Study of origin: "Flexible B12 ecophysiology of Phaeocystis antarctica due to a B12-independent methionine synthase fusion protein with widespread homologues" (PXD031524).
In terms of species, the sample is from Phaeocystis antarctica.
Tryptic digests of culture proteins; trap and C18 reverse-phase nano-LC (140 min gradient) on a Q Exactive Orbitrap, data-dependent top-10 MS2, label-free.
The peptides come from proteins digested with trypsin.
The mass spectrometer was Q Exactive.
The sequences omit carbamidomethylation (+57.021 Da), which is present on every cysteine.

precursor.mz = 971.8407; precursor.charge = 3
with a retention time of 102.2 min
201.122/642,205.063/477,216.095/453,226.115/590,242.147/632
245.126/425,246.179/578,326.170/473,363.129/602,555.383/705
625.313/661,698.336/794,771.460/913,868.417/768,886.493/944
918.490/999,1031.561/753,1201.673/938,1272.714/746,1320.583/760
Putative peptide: APTNEQNLALGASAGM(ox)VAAVIM(ox)TPIDVVK
Assignment confidence: highly likely, 90%
Competing matches: none in contention
Modified residues: oxidation on M16 and oxidation on M22; Share of listed intensity explained: 60%; Backbone bonds with an ion: 7 of 28; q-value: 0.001; Source protein: Mitochondrial carrier protein (PANT1444_LOCUS5115, A0A7S0E9M4); Protein positions: 208-236; Species: Phaeocystis antarctica; Measured neutral mass: 2912.500 Da; Order not shown by the fragments: A1-L8, A9-V17, A19-V20, T23-V27, V28-K29
Peak identities: GM(ox) internal = 205.063; TN internal = 216.095; a(3) = 242.147; y(2) = 246.179; PID internal = 326.170; SAGM(ox) internal = 363.129; y(7) = 771.460; b(8) = 868.417; y(8) = 918.490; y(9) = 1031.561; y(11) = 1201.673; y(12) = 1272.714